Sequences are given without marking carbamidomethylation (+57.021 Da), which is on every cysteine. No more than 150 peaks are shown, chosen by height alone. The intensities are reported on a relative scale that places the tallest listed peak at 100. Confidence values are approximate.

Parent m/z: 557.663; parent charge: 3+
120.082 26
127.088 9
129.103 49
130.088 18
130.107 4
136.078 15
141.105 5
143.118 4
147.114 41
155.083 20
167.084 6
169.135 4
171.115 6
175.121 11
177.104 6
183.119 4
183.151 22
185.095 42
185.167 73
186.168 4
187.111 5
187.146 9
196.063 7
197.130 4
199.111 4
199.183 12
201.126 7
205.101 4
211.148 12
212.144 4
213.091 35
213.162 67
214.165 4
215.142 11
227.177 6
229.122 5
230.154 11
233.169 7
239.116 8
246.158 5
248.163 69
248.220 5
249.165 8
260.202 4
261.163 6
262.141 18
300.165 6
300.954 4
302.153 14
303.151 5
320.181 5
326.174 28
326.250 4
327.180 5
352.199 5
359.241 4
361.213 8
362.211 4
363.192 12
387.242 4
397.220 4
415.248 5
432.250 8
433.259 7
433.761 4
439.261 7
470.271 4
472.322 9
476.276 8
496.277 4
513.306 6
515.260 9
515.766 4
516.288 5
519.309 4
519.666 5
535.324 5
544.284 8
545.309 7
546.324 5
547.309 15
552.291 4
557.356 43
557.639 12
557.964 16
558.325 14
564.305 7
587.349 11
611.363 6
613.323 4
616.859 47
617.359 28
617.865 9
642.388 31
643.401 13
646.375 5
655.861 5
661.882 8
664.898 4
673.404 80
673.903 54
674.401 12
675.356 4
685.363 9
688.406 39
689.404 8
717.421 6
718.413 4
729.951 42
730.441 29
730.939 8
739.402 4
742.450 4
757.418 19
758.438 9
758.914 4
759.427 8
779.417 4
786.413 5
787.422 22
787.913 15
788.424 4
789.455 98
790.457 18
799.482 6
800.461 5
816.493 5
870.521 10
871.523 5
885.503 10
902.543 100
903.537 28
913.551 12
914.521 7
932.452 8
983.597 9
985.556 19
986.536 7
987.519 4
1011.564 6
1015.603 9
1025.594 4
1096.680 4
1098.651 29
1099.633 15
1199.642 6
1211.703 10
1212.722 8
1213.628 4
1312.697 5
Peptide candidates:
* DPILYRPVAVALDTK (99%)
Modified residues: none
Elemental formula: C77H127N19O22
Calculated mass: 1669.9403 Da
Intensity explained: 35%
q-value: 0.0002
Source protein: Pyruvate kinase PKM (PKM, P14618)
Location: 101-115
Observed mass: 1669.967 Da
Termini: one end was not made by the enzyme
Residues whose order the peaks leave open: D1-P2
Annotation:
mz,ion
147.114,y1+
248.163,y2+
363.192,y3+
476.276,y4+
547.309,y5+
646.375,y6+
717.421,y7+
816.493,y8+
913.551,y9+
535.324,y10++
616.859,y11++
673.404,y12++
729.951,y13++
213.091,b2+
326.174,b3+
439.261,b4+
758.438,b6+
1025.594,b9+
513.306,b9++
129.103,y1-H2O+
130.088,y1-NH3+
230.154,y2-H2O+
664.898,y12-NH3++
185.095,a2+
433.259,int(LYR)
643.401,int(PILYR)
136.078,immonium Y
130.107,y1-H2O+ isotope
249.165,y2+ isotope
327.180,b3+ isotope
617.359,y11++ isotope
617.865,y11++ 2nd isotope
673.903,y12++ isotope
674.401,y12++ 2nd isotope

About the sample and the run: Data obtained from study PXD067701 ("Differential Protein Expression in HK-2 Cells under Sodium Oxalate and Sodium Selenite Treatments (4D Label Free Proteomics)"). Material from Homo sapiens was analysed. Experimental condition: strain: HK-2; material: cells. Protease used: trypsin. Spectra from Q Exactive, fragmentation method HCD.